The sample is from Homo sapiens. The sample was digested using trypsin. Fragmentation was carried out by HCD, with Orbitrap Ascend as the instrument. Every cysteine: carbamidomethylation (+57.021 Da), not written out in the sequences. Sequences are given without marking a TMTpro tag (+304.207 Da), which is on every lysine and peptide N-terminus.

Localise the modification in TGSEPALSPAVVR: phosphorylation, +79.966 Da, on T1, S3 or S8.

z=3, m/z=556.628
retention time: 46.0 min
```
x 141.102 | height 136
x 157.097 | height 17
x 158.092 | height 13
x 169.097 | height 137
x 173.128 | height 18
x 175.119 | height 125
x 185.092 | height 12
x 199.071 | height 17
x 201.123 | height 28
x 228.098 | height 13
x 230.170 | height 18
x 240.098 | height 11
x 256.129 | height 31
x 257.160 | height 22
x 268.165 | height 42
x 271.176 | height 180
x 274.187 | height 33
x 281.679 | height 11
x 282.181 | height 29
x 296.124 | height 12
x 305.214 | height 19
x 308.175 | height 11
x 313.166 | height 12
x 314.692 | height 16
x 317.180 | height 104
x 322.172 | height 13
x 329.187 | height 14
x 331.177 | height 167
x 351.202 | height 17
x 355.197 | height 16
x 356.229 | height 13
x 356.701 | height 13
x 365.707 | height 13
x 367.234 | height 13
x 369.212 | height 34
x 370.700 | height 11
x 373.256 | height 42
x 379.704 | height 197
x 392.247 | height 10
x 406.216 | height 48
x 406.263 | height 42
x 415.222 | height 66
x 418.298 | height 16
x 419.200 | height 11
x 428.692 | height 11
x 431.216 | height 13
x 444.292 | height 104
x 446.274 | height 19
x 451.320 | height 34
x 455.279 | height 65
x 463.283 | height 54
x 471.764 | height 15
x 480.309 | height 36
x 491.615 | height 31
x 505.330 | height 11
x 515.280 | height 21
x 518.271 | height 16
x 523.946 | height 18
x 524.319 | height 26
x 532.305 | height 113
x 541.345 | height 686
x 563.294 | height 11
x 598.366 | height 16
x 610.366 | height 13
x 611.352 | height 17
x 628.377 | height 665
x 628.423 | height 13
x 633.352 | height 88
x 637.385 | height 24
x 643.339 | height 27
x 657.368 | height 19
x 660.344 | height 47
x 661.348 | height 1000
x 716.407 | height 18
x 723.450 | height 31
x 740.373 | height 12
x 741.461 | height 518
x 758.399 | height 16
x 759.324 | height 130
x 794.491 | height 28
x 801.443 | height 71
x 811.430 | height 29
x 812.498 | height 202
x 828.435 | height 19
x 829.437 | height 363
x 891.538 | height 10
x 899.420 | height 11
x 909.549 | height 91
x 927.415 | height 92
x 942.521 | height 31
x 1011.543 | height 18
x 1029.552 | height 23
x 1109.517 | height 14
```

Take b1 at 406.263 and b2 at 463.283: this evidence fits S3 and not T1. Take y6 at 628.377, y7 at 741.461 and y8 at 812.498: this evidence fits S3 and not S8. TGS(ph)EPALSPAVVR, with S3 as the site.

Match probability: 99%
Labelled peaks: [(141.102, "int. PA-28"), (157.097, "int. SP-28"), (158.092, "y1-17"), (169.097, "int. PA"), (173.128, "int. LS-28"), (175.119, "y1"), (185.092, "int. SP"), (201.123, "int. LS"), (256.129, "int. SPA"), (257.160, "y2-17"), (268.165, "int. PAV"), (271.176, "y5^2+"), (274.187, "y2"), (282.181, "int. PAL"), (305.214, "whole tag"), (314.692, "y6^2+"), (355.197, "int. SPAV"), (356.229, "y3-17"), (367.234, "int. PAVV"), (369.212, "int. PALS"), (373.256, "y3"), (406.263, "b1"), (444.292, "y4"), (446.274, "y9-18^2+"), (455.279, "y9^2+"), (463.283, "b2"), (524.319, "y5-17"), (532.305, "b3-98"), (541.345, "y5"), (610.366, "y6-18"), (611.352, "y6-17"), (628.377, "y6"), (661.348, "b4-98"), (723.450, "y7-18"), (741.461, "y7"), (758.399, "b5-98"), (759.324, "b4"), (794.491, "y8-18"), (812.498, "y8"), (829.437, "b6-98"), (891.538, "y9-18"), (899.420, "a6"), (909.549, "y9"), (927.415, "b6"), (942.521, "b7-98"), (1029.552, "b8-98"), (1109.517, "b8-18")]